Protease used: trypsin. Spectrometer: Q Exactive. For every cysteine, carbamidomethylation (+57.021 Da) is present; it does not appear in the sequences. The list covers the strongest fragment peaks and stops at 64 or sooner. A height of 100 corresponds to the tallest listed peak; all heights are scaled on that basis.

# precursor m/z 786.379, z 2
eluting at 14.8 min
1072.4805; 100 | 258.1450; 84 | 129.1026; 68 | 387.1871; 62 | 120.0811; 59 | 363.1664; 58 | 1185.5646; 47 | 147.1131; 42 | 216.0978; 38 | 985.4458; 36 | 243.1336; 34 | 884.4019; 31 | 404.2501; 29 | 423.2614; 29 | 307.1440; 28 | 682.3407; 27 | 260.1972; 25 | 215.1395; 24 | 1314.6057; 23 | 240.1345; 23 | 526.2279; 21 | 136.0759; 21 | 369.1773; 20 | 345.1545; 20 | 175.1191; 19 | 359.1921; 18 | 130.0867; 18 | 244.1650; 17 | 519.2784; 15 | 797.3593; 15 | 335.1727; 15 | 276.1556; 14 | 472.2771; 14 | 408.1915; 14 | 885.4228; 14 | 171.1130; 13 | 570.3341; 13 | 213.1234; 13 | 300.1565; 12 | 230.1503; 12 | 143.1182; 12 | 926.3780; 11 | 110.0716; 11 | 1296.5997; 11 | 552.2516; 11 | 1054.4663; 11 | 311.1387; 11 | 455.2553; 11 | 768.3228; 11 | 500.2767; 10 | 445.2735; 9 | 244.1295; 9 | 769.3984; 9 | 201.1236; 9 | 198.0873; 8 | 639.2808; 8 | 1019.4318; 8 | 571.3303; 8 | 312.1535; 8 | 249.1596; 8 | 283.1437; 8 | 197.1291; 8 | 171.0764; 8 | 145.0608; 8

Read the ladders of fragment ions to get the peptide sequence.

Precursor neutral mass is 1570.743 Da (m/z 786.379, charge state 2+).

y ladder from the C-terminus, baseline water + proton = 19.018:
y1 147.1131: +128.0953 = K
y2 276.1556: +129.0425 = E
y3 404.2501: +128.0945 = K
y4 519.2784: +115.0283 = D
y5 682.3407: +163.0623 = Y
y7 884.4019: +202.0612 = a gap, perhaps A + M, or D + S
y8 985.4458: +101.0439 = T
y9 1072.4805: +87.0347 = S
y10 1185.5646: +113.0841 = L/I
y11 1314.6057: +129.0411 = E
Difference between MH+ and the last y ion: 257.15 = a gap, perhaps E + K, or R + T

b ions: N-terminus first, starting mass one proton (1.007):
b2 145.0608: +144.0535 = a gap, perhaps G + S
b3 258.1450: +113.0842 = L/I
b4 387.1871: +129.0421 = E
b5 500.2767: +113.0896 = L/I
b? 1296.5997: +796.3230 = unidentified residues
How far from the last b ion to MH+ minus water? 257.14 = a gap, perhaps E + K, or R + T

Reading, N- to C-terminus: <144.0535>LELST<202.0612>YDKEK (unresolved stretches are given as masses). L stands for leucine or isoleucine, which have the same mass.

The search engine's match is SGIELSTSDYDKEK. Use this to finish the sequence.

The gap of 144.0535 is SG, calculated 144.053.
The gap of 202.0612 is SD, calculated 202.059.
The peptide's calculated mass is 1570.736 Da.

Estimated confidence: firm
Fragment annotation: {"y1-H2O": 129.1026, "y1-NH3": 130.0867, "Imm-Y": 136.0759, "GI-CO internal": 143.1182, "b2": 145.0608, "y1": 147.1131, "GI internal": 171.1130, "LS internal": 201.1236, "IE-CO internal": 215.1395, "a3": 230.1503, "b3-H2O": 240.1345, "IE internal": 243.1336, "DK internal": 244.1295, "b3": 258.1450, "y2": 276.1556, "GIE internal": 300.1565, "a4": 359.1921, "b4-H2O": 369.1773, "b4": 387.1871, "y3": 404.2501, "a5": 472.2771, "b5": 500.2767, "y4": 519.2784, "y5": 682.3407, "y7": 884.4019, "y8": 985.4458, "y9-H2O": 1054.4663, "y9": 1072.4805, "y10": 1185.5646, "b12": 1296.5997, "y11": 1314.6057}